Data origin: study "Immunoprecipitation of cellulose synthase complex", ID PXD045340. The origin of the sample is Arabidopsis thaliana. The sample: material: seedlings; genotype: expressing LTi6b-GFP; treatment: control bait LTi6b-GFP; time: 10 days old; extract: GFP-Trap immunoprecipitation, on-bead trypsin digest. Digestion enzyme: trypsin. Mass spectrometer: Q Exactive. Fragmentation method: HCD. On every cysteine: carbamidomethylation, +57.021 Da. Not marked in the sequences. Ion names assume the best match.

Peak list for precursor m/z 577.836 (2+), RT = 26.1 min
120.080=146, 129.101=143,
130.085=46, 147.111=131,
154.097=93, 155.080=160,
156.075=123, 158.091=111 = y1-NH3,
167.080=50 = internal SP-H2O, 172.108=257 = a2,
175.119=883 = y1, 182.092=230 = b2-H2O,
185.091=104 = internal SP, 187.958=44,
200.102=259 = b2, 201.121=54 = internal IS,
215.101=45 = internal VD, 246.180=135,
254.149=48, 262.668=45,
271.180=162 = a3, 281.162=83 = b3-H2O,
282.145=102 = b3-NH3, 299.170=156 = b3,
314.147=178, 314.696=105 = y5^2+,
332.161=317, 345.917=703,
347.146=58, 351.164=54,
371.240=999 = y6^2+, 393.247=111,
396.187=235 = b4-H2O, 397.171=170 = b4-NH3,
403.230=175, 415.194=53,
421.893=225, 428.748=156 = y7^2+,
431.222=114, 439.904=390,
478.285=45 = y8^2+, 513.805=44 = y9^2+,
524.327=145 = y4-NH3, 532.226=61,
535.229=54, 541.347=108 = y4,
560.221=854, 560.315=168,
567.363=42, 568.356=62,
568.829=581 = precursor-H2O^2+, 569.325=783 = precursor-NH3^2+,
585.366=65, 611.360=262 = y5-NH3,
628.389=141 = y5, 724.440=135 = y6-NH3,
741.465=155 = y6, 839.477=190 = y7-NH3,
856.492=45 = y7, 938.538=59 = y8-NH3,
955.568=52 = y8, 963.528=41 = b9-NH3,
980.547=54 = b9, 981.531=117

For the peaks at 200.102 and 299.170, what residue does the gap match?
Gap: 99.068 | Match: valine (V) | Residue mass: 99.068

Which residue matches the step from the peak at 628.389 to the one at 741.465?
The interval measures 113.076 and matches leucine or isoleucine (L/I), residue mass 113.084.

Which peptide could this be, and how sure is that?
QAVDISPLRR
Conf.: 99%